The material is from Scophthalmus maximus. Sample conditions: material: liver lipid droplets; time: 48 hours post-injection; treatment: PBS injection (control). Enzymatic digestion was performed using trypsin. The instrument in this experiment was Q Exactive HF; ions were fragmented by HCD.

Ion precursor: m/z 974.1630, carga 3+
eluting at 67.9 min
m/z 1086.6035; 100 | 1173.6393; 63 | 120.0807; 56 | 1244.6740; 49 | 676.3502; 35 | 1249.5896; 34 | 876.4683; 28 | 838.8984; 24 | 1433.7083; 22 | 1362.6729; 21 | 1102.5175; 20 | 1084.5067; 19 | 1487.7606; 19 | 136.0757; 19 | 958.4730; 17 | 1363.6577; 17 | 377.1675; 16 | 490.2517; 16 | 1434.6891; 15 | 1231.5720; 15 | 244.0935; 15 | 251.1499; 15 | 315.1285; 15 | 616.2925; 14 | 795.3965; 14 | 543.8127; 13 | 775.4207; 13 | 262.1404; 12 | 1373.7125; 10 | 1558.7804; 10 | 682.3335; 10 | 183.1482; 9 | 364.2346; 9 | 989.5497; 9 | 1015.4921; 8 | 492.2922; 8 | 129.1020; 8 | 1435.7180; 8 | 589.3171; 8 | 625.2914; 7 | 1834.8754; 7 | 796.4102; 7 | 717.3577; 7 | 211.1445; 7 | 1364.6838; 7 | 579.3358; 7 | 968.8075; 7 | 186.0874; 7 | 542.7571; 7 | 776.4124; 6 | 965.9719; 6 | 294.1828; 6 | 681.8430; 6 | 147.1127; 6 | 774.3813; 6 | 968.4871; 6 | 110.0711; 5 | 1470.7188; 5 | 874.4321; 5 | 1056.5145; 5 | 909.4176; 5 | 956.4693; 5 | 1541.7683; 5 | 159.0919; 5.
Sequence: LHLQSTDYGSFLANEASPLTVSVIDDK 90%
PTMs: none; Monoisotopic mass: 2919.4502 Da; Backbone bonds with an ion: 24 of 26; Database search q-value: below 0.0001; Residues whose order the peaks leave open: L1-H2, T6-D7
Marked peaks: 110.0711 immonium H, 120.0807 immonium F, 129.1020 y1-H2O, 136.0757 immonium Y, 147.1127 y1, 183.1482 PL-CO internal, 186.0874 AN internal, 211.1445 PL internal, 244.0935 NE internal, 251.1499 b2, 262.1404 y2, 315.1285 ANE internal, 364.2346 b3, 377.1675 y3, 490.2517 y4, 492.2922 b4, 542.7571 b10-H2O++, 543.8127 y10++, 579.3358 b5, 589.3171 y5, 616.2925 b11-H2O++, 625.2914 b11++, 676.3502 y6, 681.8430 b12++, 717.3577 b13++, 774.3813 b14++, 775.4207 y7, 795.3965 b7, 838.8984 b15++, 874.4321 b16++, 876.4683 y8, 909.4176 b17-NH3++, 958.4730 b8, 968.4871 precursor-NH3+++, 989.5497 y9, 1015.4921 b9, 1084.5067 b10-H2O, 1086.6035 y10, 1102.5175 b10, 1173.6393 y11, 1231.5720 b11-H2O, 1244.6740 y12, 1249.5896 b11, 1362.6729 b12, 1373.7125 y13, 1433.7083 b13, 1470.7188 y14-NH3, 1487.7606 y14, 1541.7683 y15-NH3, 1558.7804 y15, 1834.8754 b17